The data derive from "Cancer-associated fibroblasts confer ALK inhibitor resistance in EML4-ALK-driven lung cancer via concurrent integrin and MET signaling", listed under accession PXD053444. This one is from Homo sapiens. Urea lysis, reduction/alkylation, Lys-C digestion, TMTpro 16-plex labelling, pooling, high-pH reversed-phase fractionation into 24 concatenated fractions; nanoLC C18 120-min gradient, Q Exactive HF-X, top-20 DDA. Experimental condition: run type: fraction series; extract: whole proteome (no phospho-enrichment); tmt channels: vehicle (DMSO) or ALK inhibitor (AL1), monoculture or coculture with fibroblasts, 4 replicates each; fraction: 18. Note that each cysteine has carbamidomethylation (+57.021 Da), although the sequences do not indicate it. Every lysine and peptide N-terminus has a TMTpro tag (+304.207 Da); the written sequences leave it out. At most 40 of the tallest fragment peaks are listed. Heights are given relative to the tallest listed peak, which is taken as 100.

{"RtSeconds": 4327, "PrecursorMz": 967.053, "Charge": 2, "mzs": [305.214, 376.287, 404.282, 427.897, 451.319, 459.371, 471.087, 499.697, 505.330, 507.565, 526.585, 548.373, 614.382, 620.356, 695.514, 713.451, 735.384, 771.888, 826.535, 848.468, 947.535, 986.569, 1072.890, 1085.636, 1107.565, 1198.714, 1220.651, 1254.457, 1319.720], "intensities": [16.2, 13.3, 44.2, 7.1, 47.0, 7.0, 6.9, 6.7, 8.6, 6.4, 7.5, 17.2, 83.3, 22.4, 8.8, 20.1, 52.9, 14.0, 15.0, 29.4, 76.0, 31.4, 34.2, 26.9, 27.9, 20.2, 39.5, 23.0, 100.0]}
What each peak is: 451.319 [y1], 614.382 [y2], 713.451 [y3], 826.535 [y4], 986.569 [y5], 1085.636 [y6], 1198.714 [y7], 404.282 [b1], 505.330 [b2], 620.356 [b3], 735.384 [b4], 848.468 [b5], 947.535 [b6], 1107.565 [b7], 1220.651 [b8], 1319.720 [b9], 376.287 [a1], 305.214 [whole tag]
Proposed peptide: VTDDLVCLVYK (prob. 99%)
Calculated mass: 1932.0887 Da | Bond coverage: 10 of 10 | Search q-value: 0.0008 | Protein match: Signal recognition particle 9 kDa protein (SRP9, P49458) | Position in protein: 42-52 | Taxon: Homo sapiens | Neutral mass: 1932.091 Da | Order not shown by the fragments: none